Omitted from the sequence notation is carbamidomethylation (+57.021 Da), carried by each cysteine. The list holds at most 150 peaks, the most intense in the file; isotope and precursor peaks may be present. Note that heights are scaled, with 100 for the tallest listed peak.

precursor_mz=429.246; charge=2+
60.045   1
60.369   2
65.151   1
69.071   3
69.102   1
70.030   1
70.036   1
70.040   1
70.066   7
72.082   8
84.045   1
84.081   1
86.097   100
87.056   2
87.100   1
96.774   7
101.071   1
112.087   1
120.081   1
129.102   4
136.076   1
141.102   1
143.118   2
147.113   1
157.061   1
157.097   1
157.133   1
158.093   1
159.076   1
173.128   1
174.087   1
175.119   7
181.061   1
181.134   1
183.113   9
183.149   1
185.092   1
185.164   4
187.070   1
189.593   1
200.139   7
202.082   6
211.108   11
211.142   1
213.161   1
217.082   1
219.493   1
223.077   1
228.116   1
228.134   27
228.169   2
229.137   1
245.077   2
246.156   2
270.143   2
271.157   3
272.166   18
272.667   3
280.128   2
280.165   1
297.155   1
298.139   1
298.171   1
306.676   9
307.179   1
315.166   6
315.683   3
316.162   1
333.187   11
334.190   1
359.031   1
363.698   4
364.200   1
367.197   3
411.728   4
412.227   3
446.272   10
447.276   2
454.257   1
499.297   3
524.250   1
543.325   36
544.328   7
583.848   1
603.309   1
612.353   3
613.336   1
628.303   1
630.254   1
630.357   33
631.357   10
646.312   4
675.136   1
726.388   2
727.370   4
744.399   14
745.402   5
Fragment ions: 175.119: y1 | 246.156: y2 | 333.187: y3 | 446.272: y4 | 543.325: y5 | 272.166: y5++ | 630.357: y6 | 315.683: y6++ | 744.399: y7 | 228.134: b2 | 315.166: b3 | 158.093: y1-NH3 | 316.162: y3-NH3 | 613.336: y6-NH3 | 306.676: y6-H2O++ | 726.388: y7-H2O | 727.370: y7-NH3 | 363.698: y7-H2O++ | 211.108: b2-NH3 | 297.155: b3-H2O | 298.139: b3-NH3 | 200.139: a2 | 157.097: internal SP-CO | 159.076: internal SA | 174.087: internal NS-CO | 183.149: internal PI-CO | 185.092: internal SP | 202.082: internal NS | 211.142: internal PI | 60.045: S immonium | 70.066: P immonium | 86.097: L/I immonium | 87.056: N immonium | 112.087: R-NH3 immonium | 87.100: L/I immonium isotope | 229.137: b2 isotope | 272.667: y5++ isotope | 307.179: y6-H2O++ isotope | 334.190: y3 isotope | 364.200: y7-H2O++ isotope | 447.276: y4 isotope | 544.328: y5 isotope | 631.357: y6 isotope | 745.402: y7 isotope
First choice: INSPISAR (prob. 99%)
Cleavages seen: 7 of 7; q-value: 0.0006

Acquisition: Conditions of this sample: organism: Synechococcus; treatment: cyanophage infection. Proteins were digested with trypsin. MS/MS on Q Exactive, fragmentation by HCD.